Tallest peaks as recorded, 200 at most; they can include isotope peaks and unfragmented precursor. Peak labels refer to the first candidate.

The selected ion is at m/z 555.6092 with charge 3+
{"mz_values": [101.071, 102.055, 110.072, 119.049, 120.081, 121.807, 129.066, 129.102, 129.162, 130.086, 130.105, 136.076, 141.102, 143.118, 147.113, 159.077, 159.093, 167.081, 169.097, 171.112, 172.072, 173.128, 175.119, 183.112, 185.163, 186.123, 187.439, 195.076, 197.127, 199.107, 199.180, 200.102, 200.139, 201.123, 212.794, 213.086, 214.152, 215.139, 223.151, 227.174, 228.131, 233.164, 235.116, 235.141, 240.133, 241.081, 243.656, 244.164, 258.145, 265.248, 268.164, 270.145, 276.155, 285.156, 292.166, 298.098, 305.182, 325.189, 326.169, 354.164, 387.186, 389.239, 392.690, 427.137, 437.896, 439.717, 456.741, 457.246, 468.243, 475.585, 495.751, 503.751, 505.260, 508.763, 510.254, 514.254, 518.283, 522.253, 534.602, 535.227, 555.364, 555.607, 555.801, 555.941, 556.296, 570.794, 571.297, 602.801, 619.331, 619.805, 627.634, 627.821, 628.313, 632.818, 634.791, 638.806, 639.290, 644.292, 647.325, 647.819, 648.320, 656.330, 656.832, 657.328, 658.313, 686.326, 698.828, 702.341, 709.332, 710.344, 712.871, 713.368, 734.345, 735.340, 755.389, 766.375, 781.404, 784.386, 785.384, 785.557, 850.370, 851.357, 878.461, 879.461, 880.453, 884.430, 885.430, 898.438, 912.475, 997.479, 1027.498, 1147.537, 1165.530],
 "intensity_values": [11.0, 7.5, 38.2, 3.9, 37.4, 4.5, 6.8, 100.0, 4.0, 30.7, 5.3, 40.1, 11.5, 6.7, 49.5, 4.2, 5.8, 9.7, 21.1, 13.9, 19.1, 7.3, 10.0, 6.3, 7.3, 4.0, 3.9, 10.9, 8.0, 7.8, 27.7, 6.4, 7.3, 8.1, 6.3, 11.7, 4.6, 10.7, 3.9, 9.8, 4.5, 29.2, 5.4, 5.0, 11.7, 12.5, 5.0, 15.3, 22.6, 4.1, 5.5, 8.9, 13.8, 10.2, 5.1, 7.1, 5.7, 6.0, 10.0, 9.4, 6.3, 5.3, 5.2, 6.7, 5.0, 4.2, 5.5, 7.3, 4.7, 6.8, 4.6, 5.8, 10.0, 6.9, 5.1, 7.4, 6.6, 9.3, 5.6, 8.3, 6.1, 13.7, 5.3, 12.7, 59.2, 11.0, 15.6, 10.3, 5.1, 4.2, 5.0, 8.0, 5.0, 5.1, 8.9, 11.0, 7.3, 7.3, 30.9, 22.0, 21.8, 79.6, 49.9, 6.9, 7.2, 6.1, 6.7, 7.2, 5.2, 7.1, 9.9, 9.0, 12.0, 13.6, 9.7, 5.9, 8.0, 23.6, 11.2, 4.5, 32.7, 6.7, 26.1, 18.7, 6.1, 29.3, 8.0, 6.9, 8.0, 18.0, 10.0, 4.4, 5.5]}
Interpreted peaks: 147.113 y1 +K, 276.155 y2 +E, 389.239 y3 +L, 518.283 y4 +E, 647.325 y5 +E, 784.386 y6 +H, 392.690 y6++, 912.475 y7 +K, 456.741 y7++, 1027.498 y8 +D, 514.254 y8++, 570.794 y9++ +L, 627.821 y10++ +N, 656.330 y11++ +G, 712.871 y12++ +I, 475.585 y12+++, 241.081 b2 +(pyro)-QE, 354.164 b3 +I, 1147.537 b10, 129.102 y1-H2O, 130.086 y1-NH3, 258.145 y2-H2O, 766.375 y6-H2O, 647.819 y11-NH3++, 735.340 b7-H2O, 686.326 b12-H2O++, 213.086 a2, 326.169 a3, 555.607 p+++, 285.156 IGN internal, 101.071 Imm-Q, 102.055 Imm-E, 110.072 Imm-H, 130.105 y1-H2O isotope, 555.941 p+++ isotope, 571.297 y9++ isotope, 648.320 y11-NH3++ isotope, 656.832 y11++ isotope, 657.328 y11++ 2nd isotope, 713.368 y12++ isotope, 785.384 y6 isotope
Sequence: (pyro)-QEIGNLDKHEELEK
Confidence: confident, 99%
Molecular formula: C71H113N19O27
Theoretical neutral mass: 1663.8053 Da
Matched intensity: 45%
Bond coverage: 12 of 13
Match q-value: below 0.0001
Order not shown by the fragments: Q1-E2
Probably co-isolated: ILESSLYSAK, 2+, precursor 555.81. Ions: 227.174 b2, 305.182 y3, 468.243 y4, 755.389 y7, 884.430 y8

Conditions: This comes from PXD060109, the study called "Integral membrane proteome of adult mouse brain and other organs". The origin of the sample is Mus musculus. Recorded for this sample: genotype: wild type; material: lung; extract: integral membrane fraction (carbonate-extracted); time: adult. The protease here was trypsin.